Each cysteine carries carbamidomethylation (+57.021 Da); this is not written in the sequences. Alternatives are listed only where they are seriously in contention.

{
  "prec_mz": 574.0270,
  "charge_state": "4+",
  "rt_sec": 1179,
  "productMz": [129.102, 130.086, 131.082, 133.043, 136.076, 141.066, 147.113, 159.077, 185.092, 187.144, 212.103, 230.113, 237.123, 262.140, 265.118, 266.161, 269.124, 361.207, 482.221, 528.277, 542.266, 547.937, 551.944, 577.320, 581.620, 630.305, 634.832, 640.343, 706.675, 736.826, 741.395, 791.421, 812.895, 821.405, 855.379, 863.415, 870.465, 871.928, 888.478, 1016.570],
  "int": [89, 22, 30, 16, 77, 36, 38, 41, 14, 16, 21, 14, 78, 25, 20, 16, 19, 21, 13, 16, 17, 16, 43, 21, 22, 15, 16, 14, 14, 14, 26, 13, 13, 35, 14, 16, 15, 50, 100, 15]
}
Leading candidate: GTQTYTCNVDHKPSNTKVDK (0.99)
Chemical formula: C95H153N29O35S
Precursor mass error: -0.7 ppm
Share of listed intensity explained: 86%
Precursor neutral mass: 2292.079 Da
Residues the ladder does not order: G1-T2, Q3-Y5, N8-V9, S14-K17
Interpreted peaks: {"y1+": 147.11, "y2+": 262.14, "y3+": 361.21, "y7+": 791.42, "y8+": 888.48, "y9+": 1016.57, "y10++": 577.32, "y11++": 634.83, "y13++": 741.40, "y14++": 821.41, "y14+++": 547.94, "y15++": 871.93, "y15+++": 581.62, "b2+": 159.08, "y1-H2O+": 129.10, "y1-NH3+": 130.09, "y8-H2O+": 870.47, "y14-NH3++": 812.90, "y15-NH3++": 863.42, "b2-H2O+": 141.07, "b3-H2O+": 269.12, "a2+": 131.08, "internal PS": 185.09, "internal TQ-H2O": 212.10, "internal TQ": 230.11, "internal TY-CO": 237.12, "internal TY": 265.12, "internal HK": 266.16, "internal PSNTK": 528.28, "imm. C(cam)": 133.04, "imm. Y": 136.08}

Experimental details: This sample is of Homo sapiens origin. The sample: clinical group: histologically normal; time: fetal; material: gut; extract: basic reversed-phase peptide fractionation; method: basic reversed-phase fractionation, LTQ Orbitrap Elite; fraction: 12. For these spectra the fragmentation method was HCD.